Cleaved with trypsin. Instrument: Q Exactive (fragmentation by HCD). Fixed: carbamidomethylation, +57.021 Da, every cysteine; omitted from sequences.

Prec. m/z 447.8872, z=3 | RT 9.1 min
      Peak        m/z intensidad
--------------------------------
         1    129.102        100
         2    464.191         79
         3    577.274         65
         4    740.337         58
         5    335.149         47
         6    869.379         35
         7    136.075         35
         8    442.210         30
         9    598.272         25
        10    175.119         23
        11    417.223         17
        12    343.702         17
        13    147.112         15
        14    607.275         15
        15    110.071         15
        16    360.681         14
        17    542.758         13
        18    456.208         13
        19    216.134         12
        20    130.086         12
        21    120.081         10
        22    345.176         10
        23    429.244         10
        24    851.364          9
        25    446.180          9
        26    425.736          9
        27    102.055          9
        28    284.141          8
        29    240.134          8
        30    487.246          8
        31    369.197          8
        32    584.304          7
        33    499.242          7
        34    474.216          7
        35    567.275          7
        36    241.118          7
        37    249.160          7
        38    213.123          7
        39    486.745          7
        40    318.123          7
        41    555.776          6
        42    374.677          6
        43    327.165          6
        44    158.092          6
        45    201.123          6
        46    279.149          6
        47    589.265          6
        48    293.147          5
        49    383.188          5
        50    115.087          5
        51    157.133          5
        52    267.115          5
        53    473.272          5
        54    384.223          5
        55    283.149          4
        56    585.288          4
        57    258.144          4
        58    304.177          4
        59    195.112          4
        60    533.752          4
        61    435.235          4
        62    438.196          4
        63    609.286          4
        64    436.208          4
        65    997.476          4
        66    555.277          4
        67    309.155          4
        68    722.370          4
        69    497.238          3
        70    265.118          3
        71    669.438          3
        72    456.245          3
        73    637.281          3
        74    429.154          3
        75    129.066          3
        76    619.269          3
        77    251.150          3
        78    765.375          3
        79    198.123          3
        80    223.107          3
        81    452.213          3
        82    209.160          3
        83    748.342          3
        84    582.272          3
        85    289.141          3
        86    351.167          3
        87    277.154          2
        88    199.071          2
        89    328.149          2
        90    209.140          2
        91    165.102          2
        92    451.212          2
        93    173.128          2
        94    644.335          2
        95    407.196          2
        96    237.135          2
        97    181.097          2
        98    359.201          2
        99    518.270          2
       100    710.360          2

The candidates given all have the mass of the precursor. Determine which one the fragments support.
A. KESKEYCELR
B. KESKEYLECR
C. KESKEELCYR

B. Matching the b and y ions to the spectrum gives 14 for A, 16 for B and 10 for C.

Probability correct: 0.99
Fragment matches: 464.191 [y3]; 577.274 [y4]; 740.337 [y5]; 335.149 [y2]; 869.379 [y6]; 136.075 [imm(Y)]; 442.210 [p-NH3 3+]; 598.272 [y9-H2O 2+]; 175.119 [y1]; 607.275 [y9 2+]; 542.758 [y8 2+]; 216.134 [int SK]; 345.176 [b3]; 851.364 [y6-H2O]; 446.180 [y3-H2O]; 102.055 [imm(E)]; 240.134 [b2-H2O]; 584.304 [b5-H2O]; 499.242 [y7 2+]; 474.216 [int ESKE]; 241.118 [b2-NH3]; 249.160 [int YL-CO]; 318.123 [y2-NH3]; 374.677 [b6-NH3 2+]; 327.165 [b3-H2O]; 158.092 [y1-NH3]; 293.147 [b5-NH3 2+]; 383.188 [b6 2+]; 473.272 [b4]; 585.288 [b5-NH3]; 258.144 [b2]; 533.752 [y8-H2O 2+]; 997.476 [y7]; 456.245 [b4-NH3]; 765.375 [b6]; 198.123 [int SK-H2O]; 748.342 [b6-NH3]; 289.141 [y4 2+]; 277.154 [int YL]; 328.149 [b3-NH3]